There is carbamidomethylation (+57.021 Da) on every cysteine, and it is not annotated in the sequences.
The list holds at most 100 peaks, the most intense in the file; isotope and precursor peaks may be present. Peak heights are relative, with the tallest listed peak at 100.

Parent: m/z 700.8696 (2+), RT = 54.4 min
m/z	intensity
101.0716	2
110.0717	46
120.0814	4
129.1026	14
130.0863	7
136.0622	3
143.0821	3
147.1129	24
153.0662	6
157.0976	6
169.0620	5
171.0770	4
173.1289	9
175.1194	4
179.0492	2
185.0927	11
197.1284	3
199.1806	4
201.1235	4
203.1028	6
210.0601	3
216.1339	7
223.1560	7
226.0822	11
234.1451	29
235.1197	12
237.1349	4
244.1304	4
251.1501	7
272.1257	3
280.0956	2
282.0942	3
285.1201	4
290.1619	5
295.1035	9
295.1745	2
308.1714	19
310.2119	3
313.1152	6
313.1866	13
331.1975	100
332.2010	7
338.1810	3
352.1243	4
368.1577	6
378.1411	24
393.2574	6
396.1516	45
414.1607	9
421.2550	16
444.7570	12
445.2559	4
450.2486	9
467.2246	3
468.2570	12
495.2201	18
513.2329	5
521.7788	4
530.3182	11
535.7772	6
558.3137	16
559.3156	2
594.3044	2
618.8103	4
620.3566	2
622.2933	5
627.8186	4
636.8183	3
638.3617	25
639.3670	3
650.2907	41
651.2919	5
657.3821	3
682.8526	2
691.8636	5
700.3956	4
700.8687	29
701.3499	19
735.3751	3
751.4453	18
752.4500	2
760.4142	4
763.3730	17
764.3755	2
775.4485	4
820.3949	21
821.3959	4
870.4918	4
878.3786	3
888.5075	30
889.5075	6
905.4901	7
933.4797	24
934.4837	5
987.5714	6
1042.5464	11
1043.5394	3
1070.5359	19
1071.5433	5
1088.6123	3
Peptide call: AN[Ammonia-loss]GSTVHIGIHPSK, favoured
Precursor neutral mass: 1399.725 Da
Fragment annotation: 110.0717: imm. H | 129.1026: y1-H2O | 130.0863: y1-NH3 | 147.1129: y1 | 157.0976: internal-PS-CO | 169.0620: b2 | 173.1289: internal-TV-CO | 185.0927: internal-PS | 201.1235: internal-TV | 216.1339: y2-H2O | 223.1560: internal-HI-CO | 226.0822: b3 | 234.1451: y2 | 235.1197: internal-HP | 237.1349: internal-VH | 251.1501: internal-HI | 285.1201: a4 | 295.1035: b4-H2O | 308.1714: internal-HIG | 313.1152: b4 | 313.1866: y3-H2O | 331.1975: y3 | 332.2010: y3 isotope | 338.1810: internal-TVH | 396.1516: b5-H2O | 414.1607: b5 | 421.2550: internal-HIGI | 444.7570: y8(2+) | 445.2559: y8(2+) isotope | 450.2486: y4-H2O | 468.2570: y4 | 495.2201: b6-H2O | 513.2329: b6 | 535.7772: b11(2+) | 618.8103: b13-H2O(2+) | 620.3566: y6-H2O | 622.2933: a7 | 627.8186: b13(2+) | 638.3617: y6 | 639.3670: y6 isotope | 650.2907: b7 | 651.2919: b7 isotope | 691.8636: p-H2O(2+) | 700.8687: p(2+) | 735.3751: a8 | 751.4453: y7 | 752.4500: y7 isotope | 763.3730: b8 | 764.3755: b8 isotope | 820.3949: b9 | 821.3959: b9 isotope | 870.4918: y8-H2O | 888.5075: y8 | 889.5075: y8 isotope | 905.4901: a10 | 933.4797: b10 | 934.4837: b10 isotope | 987.5714: y9 | 1042.5464: a11 | 1070.5359: b11 | 1071.5433: b11 isotope | 1088.6123: y10

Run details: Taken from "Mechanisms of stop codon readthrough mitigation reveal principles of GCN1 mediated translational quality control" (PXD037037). The study covers Caenorhabditis elegans and Homo sapiens. Protease: trypsin. Spectra were acquired by HCD fragmentation; the instrument was Q Exactive HF.